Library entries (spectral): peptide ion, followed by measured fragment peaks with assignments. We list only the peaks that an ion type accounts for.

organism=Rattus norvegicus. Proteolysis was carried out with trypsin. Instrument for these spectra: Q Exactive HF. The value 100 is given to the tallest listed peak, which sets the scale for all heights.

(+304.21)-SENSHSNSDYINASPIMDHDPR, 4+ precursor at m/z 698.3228
110.071 18 imm H
136.076 12 imm Y
175.119 11 y1
253.093 5 internal DH
255.145 4 y2-NH3
272.172 100 y2
499.161 7 internal MDHD
524.257 7 y4
635.332 5 b3
709.297 16 internal PIMDHD
722.365 12 b4
831.428 8 a5
859.423 12 b5
883.408 6 y7
946.455 9 b6
980.463 31 y8
1042.486 4 b7-H2O
1060.498 6 b7
1067.494 6 y9
1147.530 7 b8
1244.539 17 b9-H2O
1262.557 91 b9
1397.626 30 a10
1407.603 10 b10-H2O
1425.620 76 b10
1510.708 6 y13-H2O
1520.688 5 b11-H2O
1538.704 21 b11
1635.728 6 b12-NH3
1652.747 19 b12
1723.786 10 b13
1792.801 8 b14-H2O
Match confidence: 99%

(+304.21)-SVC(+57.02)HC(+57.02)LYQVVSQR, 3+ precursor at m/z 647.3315
110.071 100 imm H
175.119 12 y1
298.096 7 internal C(+57.02)H
305.215 7 tag ion
392.246 7 b1
489.278 12 y4
491.315 17 b2
588.346 16 y5
623.350 9 a3
651.346 50 b3
716.405 33 y6
760.409 15 a4
788.404 31 b4
879.468 45 y7
920.440 33 a5
948.435 32 b5
992.553 36 y8
1061.519 14 b6
1152.583 35 y9
1224.584 7 b7
1289.641 10 y10
1352.641 8 b8
Match confidence: 99%

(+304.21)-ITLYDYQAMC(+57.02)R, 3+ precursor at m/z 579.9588
136.076 100 imm Y
175.119 9 y1
251.103 9 internal YD-CO
279.098 8 internal YD
292.129 4 internal YQ
305.214 6 tag ion
318.123 9 y2-NH3
335.150 6 y2
390.304 6 a1
418.298 20 b1
449.164 3 y3-NH3
466.190 13 y3
501.336 15 b2-H2O
519.346 36 b2
537.227 37 y4
604.435 7 a3
614.420 10 b3-H2O
632.430 39 b3
648.258 12 y5-NH3
665.285 25 y5
795.494 7 b4
828.348 22 y6
910.520 37 b5
926.350 3 y7-NH3
943.375 20 y7
1106.440 6 y8
Match confidence: 99%